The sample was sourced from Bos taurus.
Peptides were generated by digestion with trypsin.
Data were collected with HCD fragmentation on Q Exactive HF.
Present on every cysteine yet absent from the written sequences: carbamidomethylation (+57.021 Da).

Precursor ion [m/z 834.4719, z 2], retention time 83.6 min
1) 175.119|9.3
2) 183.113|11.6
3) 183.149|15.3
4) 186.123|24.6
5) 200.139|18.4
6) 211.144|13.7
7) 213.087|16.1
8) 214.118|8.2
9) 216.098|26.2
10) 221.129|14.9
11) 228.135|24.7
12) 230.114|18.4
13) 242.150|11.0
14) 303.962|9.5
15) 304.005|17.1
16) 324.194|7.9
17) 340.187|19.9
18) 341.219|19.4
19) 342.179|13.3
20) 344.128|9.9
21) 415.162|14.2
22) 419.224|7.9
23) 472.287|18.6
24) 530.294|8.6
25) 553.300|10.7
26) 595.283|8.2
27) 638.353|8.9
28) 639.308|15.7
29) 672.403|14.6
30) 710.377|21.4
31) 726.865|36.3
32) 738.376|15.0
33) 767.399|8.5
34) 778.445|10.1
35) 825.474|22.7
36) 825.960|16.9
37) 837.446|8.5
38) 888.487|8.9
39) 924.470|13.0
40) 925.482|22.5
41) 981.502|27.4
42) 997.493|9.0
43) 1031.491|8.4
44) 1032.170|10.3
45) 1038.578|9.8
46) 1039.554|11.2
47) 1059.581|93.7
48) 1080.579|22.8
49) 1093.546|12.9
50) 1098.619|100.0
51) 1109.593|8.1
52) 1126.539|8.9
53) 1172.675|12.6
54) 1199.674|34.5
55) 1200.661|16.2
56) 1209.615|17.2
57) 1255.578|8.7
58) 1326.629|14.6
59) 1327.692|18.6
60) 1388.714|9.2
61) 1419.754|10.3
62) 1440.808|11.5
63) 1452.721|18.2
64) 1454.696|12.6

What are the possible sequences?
{"QVIQTPLTDSLPISR": "confident"}

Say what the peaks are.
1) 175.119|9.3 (y1)
2) 183.113|11.6 (none)
3) 183.149|15.3 (none)
4) 186.123|24.6 (none)
5) 200.139|18.4 (a2)
6) 211.144|13.7 (none)
7) 213.087|16.1 (none)
8) 214.118|8.2 (none)
9) 216.098|26.2 (none)
10) 221.129|14.9 (none)
11) 228.135|24.7 (b2)
12) 230.114|18.4 (none)
13) 242.150|11.0 (none)
14) 303.962|9.5 (none)
15) 304.005|17.1 (none)
16) 324.194|7.9 (b3-NH3)
17) 340.187|19.9 (none)
18) 341.219|19.4 (b3)
19) 342.179|13.3 (none)
20) 344.128|9.9 (none)
21) 415.162|14.2 (none)
22) 419.224|7.9 (none)
23) 472.287|18.6 (y4)
24) 530.294|8.6 (none)
25) 553.300|10.7 (b5-NH3)
26) 595.283|8.2 (none)
27) 638.353|8.9 (none)
28) 639.308|15.7 (none)
29) 672.403|14.6 (y6)
30) 710.377|21.4 (none)
31) 726.865|36.3 (none)
32) 738.376|15.0 (none)
33) 767.399|8.5 (none)
34) 778.445|10.1 (none)
35) 825.474|22.7 (none)
36) 825.960|16.9 (parent-NH3²⁺)
37) 837.446|8.5 (none)
38) 888.487|8.9 (y8)
39) 924.470|13.0 (none)
40) 925.482|22.5 (none)
41) 981.502|27.4 (none)
42) 997.493|9.0 (none)
43) 1031.491|8.4 (none)
44) 1032.170|10.3 (none)
45) 1038.578|9.8 (none)
46) 1039.554|11.2 (none)
47) 1059.581|93.7 (none)
48) 1080.579|22.8 (none)
49) 1093.546|12.9 (none)
50) 1098.619|100.0 (y10)
51) 1109.593|8.1 (none)
52) 1126.539|8.9 (none)
53) 1172.675|12.6 (none)
54) 1199.674|34.5 (y11)
55) 1200.661|16.2 (none)
56) 1209.615|17.2 (none)
57) 1255.578|8.7 (none)
58) 1326.629|14.6 (none)
59) 1327.692|18.6 (none)
60) 1388.714|9.2 (none)
61) 1419.754|10.3 (none)
62) 1440.808|11.5 (y13)
63) 1452.721|18.2 (none)
64) 1454.696|12.6 (none)
Probably mixed in: TFPLEVGSVVGYSGQK, charge 2, m/z 834.44; its peaks: y4 419.224, y6 639.308, y7 738.376, y8 837.446, y10 981.502, y12 1209.615, y14 1419.754